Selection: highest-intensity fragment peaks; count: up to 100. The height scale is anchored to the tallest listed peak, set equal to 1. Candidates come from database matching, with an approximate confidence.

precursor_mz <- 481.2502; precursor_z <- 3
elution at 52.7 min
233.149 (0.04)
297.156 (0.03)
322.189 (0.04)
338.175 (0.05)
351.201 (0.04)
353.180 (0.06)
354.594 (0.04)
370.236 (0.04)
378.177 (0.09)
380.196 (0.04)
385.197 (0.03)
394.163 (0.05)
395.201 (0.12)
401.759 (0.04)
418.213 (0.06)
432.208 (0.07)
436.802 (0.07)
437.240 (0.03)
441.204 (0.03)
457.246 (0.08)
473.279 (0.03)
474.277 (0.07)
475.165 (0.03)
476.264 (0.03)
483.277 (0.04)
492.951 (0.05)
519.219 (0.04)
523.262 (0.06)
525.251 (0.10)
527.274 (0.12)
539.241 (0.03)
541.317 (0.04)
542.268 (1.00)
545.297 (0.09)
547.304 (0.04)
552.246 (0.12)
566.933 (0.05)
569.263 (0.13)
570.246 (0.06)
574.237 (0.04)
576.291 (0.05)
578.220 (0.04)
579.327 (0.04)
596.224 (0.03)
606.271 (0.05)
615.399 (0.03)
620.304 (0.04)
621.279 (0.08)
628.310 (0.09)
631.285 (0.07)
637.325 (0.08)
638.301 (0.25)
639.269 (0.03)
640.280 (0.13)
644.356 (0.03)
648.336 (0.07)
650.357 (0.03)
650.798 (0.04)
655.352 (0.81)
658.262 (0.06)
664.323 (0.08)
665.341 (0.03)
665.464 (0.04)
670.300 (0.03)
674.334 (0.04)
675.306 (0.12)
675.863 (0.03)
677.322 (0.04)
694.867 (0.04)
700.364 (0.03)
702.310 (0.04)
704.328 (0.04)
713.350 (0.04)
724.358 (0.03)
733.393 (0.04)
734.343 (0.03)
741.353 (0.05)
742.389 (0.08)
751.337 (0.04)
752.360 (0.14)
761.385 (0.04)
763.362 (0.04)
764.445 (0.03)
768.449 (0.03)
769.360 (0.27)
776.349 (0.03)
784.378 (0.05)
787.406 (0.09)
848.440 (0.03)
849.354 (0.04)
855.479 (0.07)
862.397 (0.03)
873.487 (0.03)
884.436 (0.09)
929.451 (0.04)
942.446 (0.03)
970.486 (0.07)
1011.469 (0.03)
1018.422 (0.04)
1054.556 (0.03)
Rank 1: QNKTN(deam)SILFYGR
Match confidence: 0.75
Not ruled out: QN(deam)KTNSILFYGR [0.10]; Q(deam)NKTNSILFYGR [0.10]
The site of the modification is ambiguous.
Precursor neutral mass: 1440.729 Da
Explained peaks for the first candidate: 542.268 = y4, 655.352 = y5, 569.263 = b5-H2O, 395.201 = y3, 527.274 = y9-H2O(2+), 525.251 = y4-NH3, 378.177 = y3-NH3, 787.406 = b7, 855.479 = y7, 970.486 = y8, 432.208 = int(KTN(deam)S), 648.336 = y11-H2O(2+), 570.246 = b5-NH3, 768.449 = y6, 385.197 = b7-H2O(2+)

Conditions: The specimen is from Homo sapiens. Experimental condition: material: esophageal biopsy. For digestion, trypsin was used. Source instrument: timsTOF Pro 2.